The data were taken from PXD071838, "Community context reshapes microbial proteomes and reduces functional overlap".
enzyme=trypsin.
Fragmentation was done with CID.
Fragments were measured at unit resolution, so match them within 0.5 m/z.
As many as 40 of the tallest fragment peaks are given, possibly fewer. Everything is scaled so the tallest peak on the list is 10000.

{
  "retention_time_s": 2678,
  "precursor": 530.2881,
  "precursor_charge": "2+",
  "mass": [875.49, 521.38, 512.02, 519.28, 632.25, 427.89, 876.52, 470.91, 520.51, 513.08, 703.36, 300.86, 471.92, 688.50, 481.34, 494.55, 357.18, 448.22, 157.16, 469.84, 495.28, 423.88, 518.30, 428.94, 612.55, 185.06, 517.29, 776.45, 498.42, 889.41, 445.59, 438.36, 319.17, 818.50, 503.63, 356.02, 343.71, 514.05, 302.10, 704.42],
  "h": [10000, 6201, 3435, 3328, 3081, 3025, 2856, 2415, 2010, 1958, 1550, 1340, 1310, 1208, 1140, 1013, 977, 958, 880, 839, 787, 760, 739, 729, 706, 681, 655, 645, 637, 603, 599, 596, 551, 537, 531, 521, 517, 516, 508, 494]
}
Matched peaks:
- 157.16: a2+
- 185.06: b2+
- 319.17: y3+
- 357.18: b4+
- 438.36: y9++
- 448.22: y4+
- 519.28: y5+
- 521.38: parent-H2O++
- 632.25: y6+
- 703.36: y7+
- 704.42: y7+ iso1
- 818.50: y8+
- 875.49: y9+
- 876.52: y9+ iso1
Leading candidate: AIGDAIAEATK, probability 0.99
PTMs: none
Chemical formula: C45H78N12O17
Theoretical neutral mass: 1058.5608 Da
Intensity explained: 53%
Bond coverage: 7 of 10
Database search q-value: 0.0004
From protein: Phosphoglycerate kinase (pgk, A0A9D5S9P2)
Location: 360-370
Taxon: Xylanibacter ruminicola